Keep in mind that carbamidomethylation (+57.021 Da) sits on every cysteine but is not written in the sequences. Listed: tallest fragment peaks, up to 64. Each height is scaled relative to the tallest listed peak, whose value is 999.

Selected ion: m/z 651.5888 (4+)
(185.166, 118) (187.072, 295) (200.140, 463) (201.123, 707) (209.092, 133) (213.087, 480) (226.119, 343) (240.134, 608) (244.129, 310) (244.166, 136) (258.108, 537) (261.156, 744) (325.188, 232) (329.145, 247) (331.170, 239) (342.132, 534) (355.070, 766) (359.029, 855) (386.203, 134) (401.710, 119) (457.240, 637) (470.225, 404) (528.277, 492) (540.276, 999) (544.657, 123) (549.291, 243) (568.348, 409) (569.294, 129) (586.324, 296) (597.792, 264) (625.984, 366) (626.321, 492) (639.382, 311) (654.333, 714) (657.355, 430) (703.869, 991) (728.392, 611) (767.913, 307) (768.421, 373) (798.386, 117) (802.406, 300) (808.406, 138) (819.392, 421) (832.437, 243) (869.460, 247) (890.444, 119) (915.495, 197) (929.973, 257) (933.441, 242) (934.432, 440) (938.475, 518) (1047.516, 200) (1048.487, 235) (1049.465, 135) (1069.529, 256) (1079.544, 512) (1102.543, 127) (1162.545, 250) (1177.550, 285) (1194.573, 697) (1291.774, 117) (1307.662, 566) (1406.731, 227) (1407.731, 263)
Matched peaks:
mz,ion
540.276,y9++
703.869,y12++
261.156,y2
654.333,y11++
201.123,b2
1194.573,y10
728.392,b8
240.134,int(AAP)
1307.662,y11
258.108,int(ADA)
342.132,int(PDE)
938.475,y16++
1079.544,y9
528.277,int(REIE)
626.321,y16+++ 13C
213.087,int(PD)
200.140,int(AK)
657.355,b7
470.225,int(PDEK)
768.421,y13++ 13C
625.984,y16+++
244.129,y2-NH3
767.913,y13++
586.324,b6
187.072,int(AD)
1177.550,y10-NH3
597.792,y10++
1407.731,y12 13C
929.973,y16-NH3++
1069.529,b11
329.145,int(ADAA)
832.437,y14++
1406.731,y12
244.166,a3
386.203,y6-NH3++
569.294,b6-NH3
1102.543,y20++
Potential peptides:
- SLAKADAAPDEKVLDSGFREIENK - confident, 99%
PTMs: none; Chemical formula: C112H183N31O40; Theoretical neutral mass: 2602.3239 Da; Mass error: +0.9 ppm; Matched intensity: 68%; Cleavages seen: 12 of 23; Protein's organism: Homo sapiens; Neutral mass: 2602.326 Da

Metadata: Organism(s): Homo sapiens. Sample conditions: material: cerebrospinal fluid microvesicles. Fragmentation by HCD.